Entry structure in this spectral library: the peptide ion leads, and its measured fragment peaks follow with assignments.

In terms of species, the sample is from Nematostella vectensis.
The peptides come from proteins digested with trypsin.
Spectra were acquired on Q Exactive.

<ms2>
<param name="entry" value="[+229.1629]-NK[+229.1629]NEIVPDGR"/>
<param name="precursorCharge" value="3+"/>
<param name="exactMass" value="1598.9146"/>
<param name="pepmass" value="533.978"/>
<m_z>232.140 944.554 1442.790 1057.638 1156.706 1368.785 230.170 721.399 175.118 1029.642 1066.626 916.560 158.092 444.219 1211.658 1285.660 456.113 215.113 999.578 110.071 427.192 1002.576 213.086 472.279 176.159 474.124 815.513 112.087 1128.710 656.370 673.473 900.516 543.287 188.159 528.826 1582.891 1424.769 116.070 1210.657 1283.663</m_z>
<rel_int>1000 498 314 314 234 205 185 132 126 121 119 110 83 82 73 64 60 58 57 52 48 47 47 46 44 43 43 42 39 38 36 34 33 32 32 31 31 30 30 30</rel_int>
<label>"y2" "b4" "" "b5" "b6" "b8" "intact tag" "" "y1" "a5" "" "a4" "y1-NH3" "y4" "" "" "" "y2-NH3" "" "" "y4-NH3" "" "internal-PD" "" "" "" "b3" "imm(R-NH3)" "a6" "y6" "a2" "" "y5" "" "" "" "" "" "" ""</label>
</ms2>
Confidence in the match: 99%

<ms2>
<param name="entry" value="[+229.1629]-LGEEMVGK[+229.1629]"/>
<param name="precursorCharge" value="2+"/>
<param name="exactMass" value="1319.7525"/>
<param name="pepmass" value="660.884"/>
<m_z>1163.628 230.169 433.296 1162.631 978.509 789.398 343.253 658.359 315.258 532.364 888.466 376.274 176.159 529.317 663.404 1091.594 1145.609 792.446 110.071 188.159 175.118 651.876 945.486 501.321 860.471 400.274 761.403 630.364 963.498 158.135 821.381 120.080 921.488 136.075 232.140 1006.502 248.180 276.167 628.824 774.435</m_z>
<rel_int>1000 863 289 279 267 223 219 203 171 160 147 146 142 141 129 125 125 103 102 92 92 74 66 64 64 62 61 57 54 45 37 33 31 30 25 24 23 22 22 20</rel_int>
<label>"" "intact tag" "y2" "" "y7" "b5" "b1" "b4" "a1" "y3" "b6" "y1" "" "b3" "y4" "" "" "y5" "" "" "" "prec-H2O 2+" "b7" "a3" "a6" "b2" "a5" "a4" "" "" "" "" "y6" "" "" "" "" "" "" "y5-H2O"</label>
</ms2>
Confidence in the match: 99%

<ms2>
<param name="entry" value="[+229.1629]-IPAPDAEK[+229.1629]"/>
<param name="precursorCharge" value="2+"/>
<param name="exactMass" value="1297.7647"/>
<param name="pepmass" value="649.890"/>
<m_z>230.169 343.253 956.522 315.258 788.432 376.275 576.353 110.071 176.159 394.720 175.118 546.343 1141.642 248.180 505.317 188.159 511.343 284.123 799.392 859.470 169.097 120.081 136.075 283.665 536.304 433.295 229.166 141.102 171.076 101.071 540.333 1140.646 691.380 158.092 723.426 273.675 248.147 564.282 133.042 631.309</m_z>
<rel_int>1000 565 564 480 283 241 211 190 116 107 104 102 95 93 52 52 51 51 49 45 44 41 41 41 36 36 36 34 33 33 32 31 30 28 28 27 27 26 25 25</rel_int>
<label>"intact tag" "b1" "y7" "a1" "y5" "y1" "y3" "" "" "y5 2+" "" "" "" "" "y2" "" "b3" "internal-APD" "" "y6" "internal-PA" "" "" "" "" "" "" "internal-PA-CO" "" "" "" "" "y4" "" "b5" "" "" "" "" ""</label>
</ms2>
Confidence in the match: 99%